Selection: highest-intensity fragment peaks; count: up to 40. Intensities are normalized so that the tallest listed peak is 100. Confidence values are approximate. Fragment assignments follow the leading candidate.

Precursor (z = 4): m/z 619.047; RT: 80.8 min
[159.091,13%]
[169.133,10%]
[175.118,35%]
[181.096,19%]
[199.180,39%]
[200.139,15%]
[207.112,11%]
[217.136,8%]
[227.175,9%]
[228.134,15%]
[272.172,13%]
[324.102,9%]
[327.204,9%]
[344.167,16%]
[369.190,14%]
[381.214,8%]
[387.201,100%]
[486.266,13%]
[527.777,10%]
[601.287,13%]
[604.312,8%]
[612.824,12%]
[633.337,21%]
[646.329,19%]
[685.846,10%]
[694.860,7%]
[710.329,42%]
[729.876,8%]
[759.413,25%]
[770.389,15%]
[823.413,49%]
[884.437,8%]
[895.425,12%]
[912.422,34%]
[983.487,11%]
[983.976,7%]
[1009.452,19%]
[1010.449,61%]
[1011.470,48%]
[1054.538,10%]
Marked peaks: 175.118 is y1+, 387.201 is y3+, 486.266 is y4+, 633.337 is y5+, 770.389 is y6+, 884.437 is y7+, 1054.538 is y9+, 527.777 is y9++, 612.824 is y11++, 729.876 is y13++, 324.102 is b2+, 710.329 is b12++, 369.190 is y3-H2O+, 604.312 is y11-NH3++, 685.846 is y12-NH3++, 912.422 is b16-NH3++, 200.139 is int. LN-CO, 228.134 is int. LN
Proposed peptide: YC[Carbamidomethyl]GKPYT[Dehydrated]YAYGLGLNHFVPDR - 80% / anything else - 20%

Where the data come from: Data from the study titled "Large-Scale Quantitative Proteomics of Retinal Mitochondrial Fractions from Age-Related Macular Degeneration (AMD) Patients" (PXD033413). Sample source (organism): Homo sapiens. Recorded for this sample: material: retinal pigment epithelium, organelle-enriched fraction; clinical group: early AMD (Minnesota Grading System stage 2). Digestion enzyme: trypsin. Source instrument: Orbitrap Fusion Lumos.